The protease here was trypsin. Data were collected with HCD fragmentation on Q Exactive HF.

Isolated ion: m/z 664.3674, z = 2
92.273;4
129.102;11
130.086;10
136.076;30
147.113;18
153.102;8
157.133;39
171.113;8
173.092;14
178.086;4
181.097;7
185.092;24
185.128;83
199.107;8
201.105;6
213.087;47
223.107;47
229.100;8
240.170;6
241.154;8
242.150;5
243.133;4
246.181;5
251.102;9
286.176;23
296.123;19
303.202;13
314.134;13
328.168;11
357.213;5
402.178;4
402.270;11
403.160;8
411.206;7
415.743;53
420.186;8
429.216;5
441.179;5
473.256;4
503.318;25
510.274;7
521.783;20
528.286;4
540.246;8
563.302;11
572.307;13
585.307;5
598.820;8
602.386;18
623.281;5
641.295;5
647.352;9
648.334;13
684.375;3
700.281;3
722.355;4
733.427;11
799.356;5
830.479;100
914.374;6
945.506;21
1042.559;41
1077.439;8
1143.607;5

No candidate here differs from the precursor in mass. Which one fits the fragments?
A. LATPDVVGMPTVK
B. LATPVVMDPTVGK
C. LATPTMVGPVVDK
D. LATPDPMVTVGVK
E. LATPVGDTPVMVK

Answer: D, LATPDPMVTVGVK.

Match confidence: almost certain, 99%
Fragment assignments: 147.113 = y1+ | 246.181 = y2+ | 303.202 = y3+ | 402.270 = y4+ | 503.318 = y5+ | 602.386 = y6+ | 733.427 = y7+ | 830.479 = y8+ | 415.743 = y8++ | 945.506 = y9+ | 473.256 = y9++ | 1042.559 = y10+ | 521.783 = y10++ | 1143.607 = y11+ | 572.307 = y11++ | 185.128 = b2+ | 286.176 = b3+ | 129.102 = y1-H2O+ | 130.086 = y1-NH3+ | 563.302 = y11-H2O++ | 598.820 = y12-H2O++ | 157.133 = a2+ | 171.113 = int(TP-CO) | 173.092 = int(AT) | 181.097 = int(TP-H2O) | 185.092 = int(PD-CO) | 199.107 = int(TP) | 201.105 = int(PM-CO) | 213.087 = int(PD) | 229.100 = int(PM) | 296.123 = int(TPD-H2O) | 314.134 = int(TPD) | 328.168 = int(PMV) | 357.213 = int(VTVG) | 429.216 = int(PMVT) | 441.179 = int(PDPM) | 528.286 = int(PMVTV) | 540.246 = int(PDPMV) | 585.307 = int(PMVTVG) | 641.295 = int(PDPMVT)